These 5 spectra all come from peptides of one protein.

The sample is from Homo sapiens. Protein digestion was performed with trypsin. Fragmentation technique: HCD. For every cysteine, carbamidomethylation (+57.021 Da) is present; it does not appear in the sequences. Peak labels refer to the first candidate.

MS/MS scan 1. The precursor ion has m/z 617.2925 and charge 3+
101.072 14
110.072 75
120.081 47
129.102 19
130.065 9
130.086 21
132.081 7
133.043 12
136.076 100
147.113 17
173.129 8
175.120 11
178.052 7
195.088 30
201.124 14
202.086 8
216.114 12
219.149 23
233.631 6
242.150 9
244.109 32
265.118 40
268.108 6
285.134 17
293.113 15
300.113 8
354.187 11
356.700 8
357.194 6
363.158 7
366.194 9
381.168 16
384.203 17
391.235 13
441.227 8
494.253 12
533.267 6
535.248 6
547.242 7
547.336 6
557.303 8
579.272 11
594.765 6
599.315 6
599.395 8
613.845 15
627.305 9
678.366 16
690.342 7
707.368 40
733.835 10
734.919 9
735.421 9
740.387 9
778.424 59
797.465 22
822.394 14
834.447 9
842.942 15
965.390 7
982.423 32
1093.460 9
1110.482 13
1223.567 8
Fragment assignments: 147.11 (y1 +K), 391.24 (y3 +PF), 547.34 (y4 +R), 707.37 (y5 +C), 354.19 (y5^2), 822.39 (y6 +D), 982.42 (y7 +C), 1110.48 (y8 +Q), 1223.57 (y9 +L), 733.84 (y11^2 +GW), 535.25 (y12^3 +H), 384.20 (b3 +VFH), 441.23 (b4 +G), 627.31 (b5 +W), 740.39 (b6 +L), 129.10 (y1-H2O), 130.09 (y1-NH3), 690.34 (y5-NH3), 965.39 (y7-NH3), 1093.46 (y8-NH3), 366.19 (b3-H2O), 219.15 (a2), 357.19 (internal GWL), 381.17 (internal HGW), 494.25 (internal HGWL), 101.07 (Q immonium), 110.07 (H immonium), 120.08 (F immonium), 133.04 (C(cam) immonium)
Best candidate: VFHGWLQCDCRPFK [99%]

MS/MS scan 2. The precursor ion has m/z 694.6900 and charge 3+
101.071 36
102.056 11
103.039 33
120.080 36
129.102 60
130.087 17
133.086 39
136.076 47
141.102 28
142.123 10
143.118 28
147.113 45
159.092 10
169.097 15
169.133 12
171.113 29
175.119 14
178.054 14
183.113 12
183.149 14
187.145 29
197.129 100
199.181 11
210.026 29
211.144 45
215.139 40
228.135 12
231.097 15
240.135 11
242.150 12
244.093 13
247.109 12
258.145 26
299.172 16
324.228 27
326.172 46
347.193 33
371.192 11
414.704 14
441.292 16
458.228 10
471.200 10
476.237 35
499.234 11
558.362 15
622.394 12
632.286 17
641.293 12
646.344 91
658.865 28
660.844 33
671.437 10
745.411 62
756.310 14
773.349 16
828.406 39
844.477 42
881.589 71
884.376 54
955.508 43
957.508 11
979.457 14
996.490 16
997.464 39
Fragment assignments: 147.11 (y1 +K), 347.19 (y3 +AE), 476.24 (y4 +E), 646.34 (y6 +GI), 745.41 (y7 +V), 844.48 (y8 +V), 240.14 (b2 +[Gln->pyro-Glu]-QK), 641.29 (b6), 756.31 (b7 +D), 884.38 (b8 +Q), 997.46 (b9 +L), 499.23 (b9^2), 129.10 (y1-H2O), 130.09 (y1-NH3), 258.15 (y2-H2O), 458.23 (y4-H2O), 955.51 (y9-NH3), 979.46 (b9-H2O), 371.19 (internal GIEA), 101.07 (Q immonium), 102.06 (E immonium)
Best candidate: [Gln->pyro-Glu]-QKNESADQLIQVVGIEAEK [90%]

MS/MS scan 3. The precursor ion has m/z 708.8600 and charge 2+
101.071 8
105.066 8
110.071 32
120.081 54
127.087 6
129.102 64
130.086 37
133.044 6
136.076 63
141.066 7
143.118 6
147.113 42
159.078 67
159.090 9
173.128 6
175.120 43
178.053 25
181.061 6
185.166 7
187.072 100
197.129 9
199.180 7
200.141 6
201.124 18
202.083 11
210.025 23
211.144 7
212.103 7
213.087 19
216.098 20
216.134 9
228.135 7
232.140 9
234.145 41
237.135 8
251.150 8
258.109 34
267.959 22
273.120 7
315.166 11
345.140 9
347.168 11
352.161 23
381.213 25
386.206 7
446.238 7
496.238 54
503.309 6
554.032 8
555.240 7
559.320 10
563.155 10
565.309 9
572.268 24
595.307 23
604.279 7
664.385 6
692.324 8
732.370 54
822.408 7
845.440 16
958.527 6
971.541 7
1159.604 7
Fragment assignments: 147.11 (y1 +K), 234.15 (y2 +S), 381.21 (y3 +F), 496.24 (y4 +N[Deamidated]), 595.31 (y5 +V), 732.37 (y6 +H), 845.44 (y7 +I), 958.53 (y8 +L), 1159.60 (y10 +SN), 187.07 (b2 +DA), 258.11 (b3 +A), 345.14 (b4 +S), 572.27 (b6 +NL), 822.41 (b8 +IH), 129.10 (y1-H2O), 130.09 (y1-NH3), 216.13 (y2-H2O), 555.24 (b6-NH3), 159.08 (a2), 200.14 (internal NL-CO), 202.08 (internal SN), 228.14 (internal NL), 237.14 (internal HV), 251.15 (internal IH), 273.12 (internal ASN), 315.17 (internal SNL), 352.16 (internal HVN[Deamidated]), 386.21 (internal ASNL), 110.07 (H immonium), 120.08 (F immonium)
Best candidate: DAASNLIHVN[Deamidated]FSK [99%]

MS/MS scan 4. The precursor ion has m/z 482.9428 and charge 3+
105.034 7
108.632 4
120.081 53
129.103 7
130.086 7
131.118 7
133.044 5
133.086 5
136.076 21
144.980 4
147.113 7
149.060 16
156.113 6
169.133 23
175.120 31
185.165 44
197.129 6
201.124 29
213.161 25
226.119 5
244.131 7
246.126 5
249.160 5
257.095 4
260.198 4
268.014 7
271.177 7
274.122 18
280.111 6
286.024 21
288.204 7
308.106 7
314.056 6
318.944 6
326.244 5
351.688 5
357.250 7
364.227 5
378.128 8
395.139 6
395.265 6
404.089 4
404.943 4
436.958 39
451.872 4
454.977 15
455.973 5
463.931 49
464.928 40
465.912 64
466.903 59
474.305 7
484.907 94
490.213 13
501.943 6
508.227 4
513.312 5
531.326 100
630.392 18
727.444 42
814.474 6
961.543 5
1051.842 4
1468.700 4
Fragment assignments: 175.12 (y1 +R), 288.20 (y2 +L), 474.31 (y4 +SV), 531.33 (y5 +G), 630.39 (y6 +V), 727.44 (y7 +P), 364.23 (y7^2), 814.47 (y8 +S), 961.54 (y9 +F), 213.16 (b2 +VI), 326.24 (b3 +L), 271.18 (y2-NH3), 513.31 (y5-H2O), 185.17 (a2), 226.12 (internal VGS-H2O), 244.13 (internal VGS), 395.14 (internal CFS), 120.08 (F immonium), 133.04 (C(cam) immonium)
Best candidate: VILCFSPVGSVLR [99%]

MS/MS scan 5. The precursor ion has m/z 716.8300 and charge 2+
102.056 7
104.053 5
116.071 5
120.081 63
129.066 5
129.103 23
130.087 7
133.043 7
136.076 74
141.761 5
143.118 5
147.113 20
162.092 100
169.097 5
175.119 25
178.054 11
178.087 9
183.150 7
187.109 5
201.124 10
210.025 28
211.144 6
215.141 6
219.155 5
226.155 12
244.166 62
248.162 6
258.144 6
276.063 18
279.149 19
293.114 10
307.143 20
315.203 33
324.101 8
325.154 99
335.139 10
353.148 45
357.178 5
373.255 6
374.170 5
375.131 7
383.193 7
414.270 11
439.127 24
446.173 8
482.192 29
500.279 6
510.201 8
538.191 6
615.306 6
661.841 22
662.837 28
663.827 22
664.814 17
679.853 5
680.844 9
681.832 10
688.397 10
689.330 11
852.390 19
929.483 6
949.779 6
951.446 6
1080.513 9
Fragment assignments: 147.11 (y1 +K), 244.17 (y2 +P), 315.20 (y3 +A), 414.27 (y4 +V), 689.33 (y6 +CD), 852.39 (y7 +Y), 1080.51 (y9 +EV), 353.15 (b2 +[Acetyl]-FY), 482.19 (b3 +E), 129.10 (y1-H2O), 130.09 (y1-NH3), 226.16 (y2-H2O), 335.14 (b2-H2O), 162.09 (a1), 325.15 (a2), 169.10 (internal AP), 276.06 (internal CD), 293.11 (internal YE), 324.10 (internal YC), 375.13 (internal CDV), 383.19 (internal DVAP), 439.13 (internal YCD), 446.17 (internal CDVA), 102.06 (E immonium), 120.08 (F immonium), 133.04 (C(cam) immonium), 136.08 (Y immonium)
Best candidate: [Acetyl]-FYEVYCDVAPK [99%]

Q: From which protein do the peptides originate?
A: Dynein axonemal heavy chain 17 (DNAH17, Q9UFH2).